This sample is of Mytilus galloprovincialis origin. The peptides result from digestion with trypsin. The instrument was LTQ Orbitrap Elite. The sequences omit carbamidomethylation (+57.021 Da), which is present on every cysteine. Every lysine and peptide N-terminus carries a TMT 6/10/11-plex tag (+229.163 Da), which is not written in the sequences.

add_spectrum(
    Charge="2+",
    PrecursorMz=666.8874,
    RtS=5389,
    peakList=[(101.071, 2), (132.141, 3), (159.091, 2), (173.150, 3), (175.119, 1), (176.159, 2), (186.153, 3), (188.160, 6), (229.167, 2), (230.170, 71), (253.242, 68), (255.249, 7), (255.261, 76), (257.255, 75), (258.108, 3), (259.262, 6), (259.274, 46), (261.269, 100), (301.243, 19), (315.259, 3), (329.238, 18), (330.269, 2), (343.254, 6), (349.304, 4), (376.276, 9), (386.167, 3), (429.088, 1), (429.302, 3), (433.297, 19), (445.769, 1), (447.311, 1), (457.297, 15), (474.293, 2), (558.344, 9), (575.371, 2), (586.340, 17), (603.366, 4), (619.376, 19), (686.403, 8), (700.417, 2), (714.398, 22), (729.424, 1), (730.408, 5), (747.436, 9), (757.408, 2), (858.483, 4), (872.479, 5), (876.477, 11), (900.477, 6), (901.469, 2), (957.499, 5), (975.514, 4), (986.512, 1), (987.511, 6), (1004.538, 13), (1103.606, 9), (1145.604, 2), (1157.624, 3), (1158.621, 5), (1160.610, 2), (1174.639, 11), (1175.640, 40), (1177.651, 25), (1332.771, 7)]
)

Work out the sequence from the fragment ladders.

Charge 2+ and m/z 666.8874 put the neutral mass of the precursor at 1331.760 Da.

y series, reading in from the C-terminus, initial value water plus a proton (19.018):
y1 376.276: +357.258 = K(+229.16)
y2 433.297: +57.021 = G
y3 619.376: +186.079 = W
y4 747.436: +128.060 = Q
y5 876.477: +129.041 = E
y6 1004.538: +128.061 = Q
Final y -> MH+: 328.23 = V with the terminal +229.16

Reading the b ions from the N-terminus, with a proton (1.007) as the start:
b1 329.238: +328.231 = V with the terminal +229.16
b2 457.297: +128.059 = Q
b3 586.340: +129.043 = E
b4 714.398: +128.058 = Q
b5 900.477: +186.079 = W
b6 957.499: +57.022 = G
Taking water and the last b ion from MH+ leaves 357.26 = K(+229.16)

The spectrum matches VQEQWGK, whose calculated mass is 1331.760 Da.

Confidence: 99%
Annotation: y1 at 376.28 | y2 at 433.30 | y3 at 619.38 | y4 at 747.44 | y5 at 876.48 | y6 at 1004.54 | b1 at 329.24 | b2 at 457.30 | b3 at 586.34 | b4 at 714.40 | b5 at 900.48 | b6 at 957.50 | y4-H2O at 729.42 | y4-NH3 at 730.41 | y6-NH3 at 987.51 | a1 at 301.24 | a2 at 429.30 | a3 at 558.34 | a4 at 686.40 | a5 at 872.48 | p at 1332.77 | QEQ internal at 386.17 | imm(Q) at 101.07 | imm(W) at 159.09 | whole tag at 230.17